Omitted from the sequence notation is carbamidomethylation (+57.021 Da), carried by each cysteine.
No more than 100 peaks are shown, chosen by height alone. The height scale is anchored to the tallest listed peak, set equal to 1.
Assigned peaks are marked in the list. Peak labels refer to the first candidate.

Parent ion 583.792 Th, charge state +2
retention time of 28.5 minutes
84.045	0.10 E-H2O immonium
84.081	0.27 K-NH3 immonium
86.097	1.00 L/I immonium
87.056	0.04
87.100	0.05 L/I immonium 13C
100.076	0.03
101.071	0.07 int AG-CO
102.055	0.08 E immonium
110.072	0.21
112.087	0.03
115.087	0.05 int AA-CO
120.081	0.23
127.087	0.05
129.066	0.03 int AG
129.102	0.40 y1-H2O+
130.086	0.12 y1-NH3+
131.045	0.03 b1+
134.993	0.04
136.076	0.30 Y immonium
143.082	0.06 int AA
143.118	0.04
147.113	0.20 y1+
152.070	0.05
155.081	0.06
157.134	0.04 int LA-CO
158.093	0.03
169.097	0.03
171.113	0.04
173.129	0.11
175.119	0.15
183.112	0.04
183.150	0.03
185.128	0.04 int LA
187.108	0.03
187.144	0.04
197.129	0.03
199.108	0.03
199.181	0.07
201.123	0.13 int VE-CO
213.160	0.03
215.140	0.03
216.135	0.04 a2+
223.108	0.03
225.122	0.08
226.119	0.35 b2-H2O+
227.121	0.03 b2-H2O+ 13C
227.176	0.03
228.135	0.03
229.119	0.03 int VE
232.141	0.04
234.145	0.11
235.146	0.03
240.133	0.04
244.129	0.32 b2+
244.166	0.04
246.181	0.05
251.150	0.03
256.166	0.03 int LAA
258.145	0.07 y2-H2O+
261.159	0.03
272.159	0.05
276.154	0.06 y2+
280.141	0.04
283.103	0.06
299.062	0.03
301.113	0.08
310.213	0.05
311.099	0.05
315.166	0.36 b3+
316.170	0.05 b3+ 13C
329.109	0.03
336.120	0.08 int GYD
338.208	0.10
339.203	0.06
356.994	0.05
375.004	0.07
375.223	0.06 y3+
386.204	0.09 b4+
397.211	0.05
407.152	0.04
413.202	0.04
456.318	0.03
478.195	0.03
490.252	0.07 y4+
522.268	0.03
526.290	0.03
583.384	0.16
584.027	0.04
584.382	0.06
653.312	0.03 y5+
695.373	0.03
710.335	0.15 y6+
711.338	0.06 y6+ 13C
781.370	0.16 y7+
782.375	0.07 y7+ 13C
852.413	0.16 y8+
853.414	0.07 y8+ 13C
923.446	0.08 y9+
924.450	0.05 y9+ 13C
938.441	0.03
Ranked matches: {"(carb)-SLAAAGYDVEK": "very likely"}
PTMs: carbamylation on the N-terminus
Calculated monoisotopic mass: 1165.5615 Da
Bonds covered: 10 of 10
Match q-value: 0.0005
Order not fixed by the main ion series: none

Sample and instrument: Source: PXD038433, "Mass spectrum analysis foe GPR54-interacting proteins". The origin of the sample is Mus musculus. Conditions of this sample: strain: RAW264.7; material: macrophage cell line whole-cell lysate; time: 20 minutes; extract: anti-Gpr54 immunoprecipitation, on-bead tryptic digest. The proteins were cleaved with trypsin. Fragmentation by HCD; spectra measured on Q Exactive.